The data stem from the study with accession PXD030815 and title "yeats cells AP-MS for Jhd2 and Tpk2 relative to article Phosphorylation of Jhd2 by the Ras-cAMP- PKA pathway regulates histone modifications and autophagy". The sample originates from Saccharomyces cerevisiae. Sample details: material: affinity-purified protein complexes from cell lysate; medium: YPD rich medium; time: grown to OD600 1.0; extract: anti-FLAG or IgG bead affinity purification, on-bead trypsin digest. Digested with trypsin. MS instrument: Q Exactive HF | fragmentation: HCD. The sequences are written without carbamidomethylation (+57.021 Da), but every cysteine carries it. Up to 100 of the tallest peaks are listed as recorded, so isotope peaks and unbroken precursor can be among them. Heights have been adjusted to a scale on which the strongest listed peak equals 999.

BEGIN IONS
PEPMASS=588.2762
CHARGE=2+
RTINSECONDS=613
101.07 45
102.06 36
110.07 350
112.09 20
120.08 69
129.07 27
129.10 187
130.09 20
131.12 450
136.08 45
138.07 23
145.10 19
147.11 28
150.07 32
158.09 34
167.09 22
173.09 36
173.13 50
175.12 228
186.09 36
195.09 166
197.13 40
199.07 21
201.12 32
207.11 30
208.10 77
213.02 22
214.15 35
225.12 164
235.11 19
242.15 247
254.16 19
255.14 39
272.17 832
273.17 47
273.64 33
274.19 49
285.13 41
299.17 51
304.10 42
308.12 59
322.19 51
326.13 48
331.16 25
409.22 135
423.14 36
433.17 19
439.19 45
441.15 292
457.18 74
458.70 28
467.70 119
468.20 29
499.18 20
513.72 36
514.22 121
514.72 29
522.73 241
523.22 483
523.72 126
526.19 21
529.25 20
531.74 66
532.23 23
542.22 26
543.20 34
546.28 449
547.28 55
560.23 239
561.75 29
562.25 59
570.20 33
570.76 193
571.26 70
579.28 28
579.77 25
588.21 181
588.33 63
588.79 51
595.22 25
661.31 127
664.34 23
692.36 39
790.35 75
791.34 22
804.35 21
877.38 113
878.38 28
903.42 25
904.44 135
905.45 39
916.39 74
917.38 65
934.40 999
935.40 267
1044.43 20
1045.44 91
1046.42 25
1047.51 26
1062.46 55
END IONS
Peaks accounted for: [(101.07, "Q immonium"), (102.06, "E immonium"), (110.07, "H immonium"), (112.09, "R-NH3 immonium"), (120.08, "F immonium"), (158.09, "y1-NH3"), (175.12, "y1"), (186.09, "internal QG"), (207.11, "internal SF-CO"), (214.15, "a2"), (225.12, "b2-NH3"), (235.11, "internal SF"), (242.15, "b2"), (299.17, "b3"), (322.19, "y2"), (331.16, "y5^2+"), (409.22, "y3"), (439.19, "y7^2+"), (458.70, "y8-H2O^2+"), (467.70, "y8^2+"), (468.20, "y8^2+ iso1"), (522.73, "y9-H2O^2+"), (523.22, "y9-NH3^2+"), (523.72, "y9-NH3^2+ iso1"), (529.25, "y4-NH3"), (531.74, "y9^2+"), (546.28, "y4"), (547.28, "y4 iso1"), (579.28, "prec-H2O^2+"), (661.31, "y5"), (790.35, "y6"), (877.38, "y7"), (878.38, "y7 iso1"), (916.39, "y8-H2O"), (917.38, "y8-NH3"), (934.40, "y8"), (935.40, "y8 iso1"), (1045.44, "y9-NH3"), (1062.46, "y9")]
First choice: LQGSEDHSFR
Conf.: secure
Mods: none
Chemical formula: C49H74N16O18
Explained intensity: 53%
Order not fixed by the main ion series: none